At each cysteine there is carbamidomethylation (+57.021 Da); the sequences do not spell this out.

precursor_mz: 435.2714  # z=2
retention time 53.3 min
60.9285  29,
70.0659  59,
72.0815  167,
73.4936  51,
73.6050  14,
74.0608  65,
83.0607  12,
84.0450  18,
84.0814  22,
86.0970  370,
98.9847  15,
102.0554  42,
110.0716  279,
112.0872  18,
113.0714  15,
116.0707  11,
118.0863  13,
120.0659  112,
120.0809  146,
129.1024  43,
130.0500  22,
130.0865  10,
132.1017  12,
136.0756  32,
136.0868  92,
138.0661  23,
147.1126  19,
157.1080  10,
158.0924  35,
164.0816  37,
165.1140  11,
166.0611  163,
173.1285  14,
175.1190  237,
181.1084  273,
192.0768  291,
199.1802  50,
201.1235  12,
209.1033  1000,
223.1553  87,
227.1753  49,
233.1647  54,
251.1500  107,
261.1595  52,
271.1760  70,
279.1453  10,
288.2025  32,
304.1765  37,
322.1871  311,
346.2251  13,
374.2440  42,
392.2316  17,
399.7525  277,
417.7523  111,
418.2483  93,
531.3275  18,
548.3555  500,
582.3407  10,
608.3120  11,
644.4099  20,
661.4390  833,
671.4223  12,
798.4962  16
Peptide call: AHLLFLR
Certainty: firm
Modified residues: none | Molecular formula: C42H68N12O8 | Monoisotopic mass: 868.5283 Da | Precursor error: -0.1 ppm | Matched intensity: 76% | Taxon: Homo sapiens | Stretches of unproven order: L4-F5
Fragment annotation: 86.10: imm L/I, 110.07: imm H, 112.09: imm R-NH3, 120.08: imm F, 157.11: y1-H2O, 158.09: y1-NH3, 175.12: y1, 181.11: a2, 199.18: int. LL-CO, 209.10: b2, 223.16: int. HL-CO, 227.18: int. LL, 233.16: int. LF-CO, 251.15: int. HL, 261.16: int. LF, 271.18: y2-NH3, 288.20: y2, 304.18: b3-H2O, 322.19: b3, 374.24: int. LLF, 399.75: y6²⁺, 418.25: y3-NH3, 531.33: y4-NH3, 548.36: y4, 582.34: b5, 644.41: y5-NH3, 661.44: y5, 798.50: y6

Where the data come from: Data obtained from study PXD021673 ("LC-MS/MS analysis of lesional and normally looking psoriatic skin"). Organism: Homo sapiens. Sample conditions: material: healthy skin; clinical group: healthy volunteer. The digesting enzyme was trypsin. Acquired on Q Exactive with HCD.